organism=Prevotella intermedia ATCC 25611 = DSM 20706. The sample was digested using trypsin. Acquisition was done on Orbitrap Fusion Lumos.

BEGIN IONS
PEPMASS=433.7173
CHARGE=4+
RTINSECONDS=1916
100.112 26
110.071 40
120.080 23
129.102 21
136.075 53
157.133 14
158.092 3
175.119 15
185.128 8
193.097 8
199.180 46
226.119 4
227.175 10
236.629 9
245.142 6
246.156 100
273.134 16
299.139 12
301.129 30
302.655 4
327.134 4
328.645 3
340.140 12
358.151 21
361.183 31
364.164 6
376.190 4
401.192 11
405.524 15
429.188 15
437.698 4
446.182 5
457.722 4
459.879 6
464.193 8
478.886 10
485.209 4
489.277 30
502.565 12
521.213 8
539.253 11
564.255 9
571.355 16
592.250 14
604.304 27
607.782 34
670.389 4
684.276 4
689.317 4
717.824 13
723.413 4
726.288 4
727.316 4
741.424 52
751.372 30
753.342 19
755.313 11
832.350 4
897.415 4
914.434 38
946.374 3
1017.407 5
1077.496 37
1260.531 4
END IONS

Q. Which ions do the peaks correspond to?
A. 175.119 y(1) +R; 246.156 y(2) +A; 361.183 y(3) +D; 489.277 y(4) +K; 245.142 y(4)^2; 604.304 y(5) +D; 302.655 y(5)^2; 751.372 y(6) +F; 376.190 y(6)^2; 914.434 y(7) +Y; 457.722 y(7)^2; 1077.496 y(8) +Y; 539.253 y(8)^2; 607.782 y(9)^2 +H; 405.524 y(9)^3; 689.317 y(10)^2 +Y; 459.879 y(10)^3; 717.824 y(11)^2 +G; 478.886 y(11)^3; 753.342 y(12)^2 +A; 502.565 y(12)^3; 227.175 b(2) +LL; 158.092 y(1)-NH3; 236.629 y(4)-NH3^2; 897.415 y(7)-NH3; 199.180 a(2); 157.133 internal LA-CO; 185.128 internal LA; 273.134 internal YH-CO; 299.139 internal YY-CO; 301.129 internal YH; 327.134 internal YY; 358.151 internal GYH; 429.188 internal AGYH; 464.193 internal YHY; 521.213 internal GYHY; 110.071 H immonium; 120.080 F immonium; 136.075 Y immonium

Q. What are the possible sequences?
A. LLAGYHYYFDKDAR [0.99]

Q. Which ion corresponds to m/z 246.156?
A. The ion y(2) accounts for m/z 246.156: the last 2 residues (AR), charge 1+.

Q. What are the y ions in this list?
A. y1, y2, y3, y4, y5, y6, y7, y8, y9, y10, y11 and y12.

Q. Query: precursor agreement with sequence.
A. From the calculated m/z, 433.7177, an error of -0.9 ppm follows.

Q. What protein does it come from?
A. Outer membrane protein beta-barrel domain-containing protein (CTM59_11405, A0A2M8TIR3), residues 380 to 393 (shared; other genes: 12).